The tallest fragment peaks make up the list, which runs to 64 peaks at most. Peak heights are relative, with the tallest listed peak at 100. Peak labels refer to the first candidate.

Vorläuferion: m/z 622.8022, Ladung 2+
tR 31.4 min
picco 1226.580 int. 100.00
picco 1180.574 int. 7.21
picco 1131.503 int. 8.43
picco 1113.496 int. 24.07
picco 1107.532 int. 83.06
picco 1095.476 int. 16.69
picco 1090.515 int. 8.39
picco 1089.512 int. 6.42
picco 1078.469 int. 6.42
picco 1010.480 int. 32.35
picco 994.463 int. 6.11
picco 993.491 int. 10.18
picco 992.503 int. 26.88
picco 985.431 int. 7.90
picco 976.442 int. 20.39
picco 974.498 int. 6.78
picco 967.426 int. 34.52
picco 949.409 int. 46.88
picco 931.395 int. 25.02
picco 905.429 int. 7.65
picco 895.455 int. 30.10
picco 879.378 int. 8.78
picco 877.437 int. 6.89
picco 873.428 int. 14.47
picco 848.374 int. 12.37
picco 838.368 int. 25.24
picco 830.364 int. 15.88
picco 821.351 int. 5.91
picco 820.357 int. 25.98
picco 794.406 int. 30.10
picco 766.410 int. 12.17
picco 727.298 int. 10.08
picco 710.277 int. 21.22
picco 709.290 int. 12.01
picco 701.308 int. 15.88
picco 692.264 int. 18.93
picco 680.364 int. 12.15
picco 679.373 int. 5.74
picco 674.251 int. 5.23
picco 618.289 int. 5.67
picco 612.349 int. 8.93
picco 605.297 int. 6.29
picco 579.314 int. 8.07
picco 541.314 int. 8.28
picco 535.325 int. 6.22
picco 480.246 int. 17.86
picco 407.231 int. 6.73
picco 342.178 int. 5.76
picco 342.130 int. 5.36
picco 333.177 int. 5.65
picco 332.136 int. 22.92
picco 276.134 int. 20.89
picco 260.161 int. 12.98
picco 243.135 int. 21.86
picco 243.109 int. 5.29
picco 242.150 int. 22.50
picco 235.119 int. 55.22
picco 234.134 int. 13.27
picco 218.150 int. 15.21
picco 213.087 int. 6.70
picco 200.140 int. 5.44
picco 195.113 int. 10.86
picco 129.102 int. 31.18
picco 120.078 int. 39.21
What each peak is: 260.161 y2 +QL, 407.231 y3 +F, 535.325 y4 +K, 679.373 y6 +GS, 766.410 y7 +S, 895.455 y8 +E, 1010.480 y9 +D, 1107.532 y10 +P, 235.119 b2 +HP, 710.277 b7, 838.368 b8 +K, 985.431 b9 +F, 1113.496 b10 +Q, 242.150 y2-H2O, 243.135 y2-NH3, 877.437 y8-H2O, 1089.512 y10-H2O, 1090.515 y10-NH3, 332.136 b3-H2O, 692.264 b7-H2O, 820.357 b8-H2O, 821.351 b8-NH3, 967.426 b9-H2O, 1095.476 b10-H2O, 213.087 PD internal, 276.134 FQ internal, 342.130 PDE internal
ID: HPDESGSKFQL (very high, 99%)
Molecular formula: C54H81N15O19; Calculated mass: 1243.5833 Da; Intensity explained: 48%; Bonds covered: 9 of 10; Protein's organism: Homo sapiens; Residues whose order the peaks leave open: G6-S7

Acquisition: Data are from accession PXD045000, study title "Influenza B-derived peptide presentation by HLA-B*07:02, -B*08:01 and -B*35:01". Sample species: Homo sapiens. No protease step here; the peptides were measured undigested. Mass spectrometer: Q Exactive.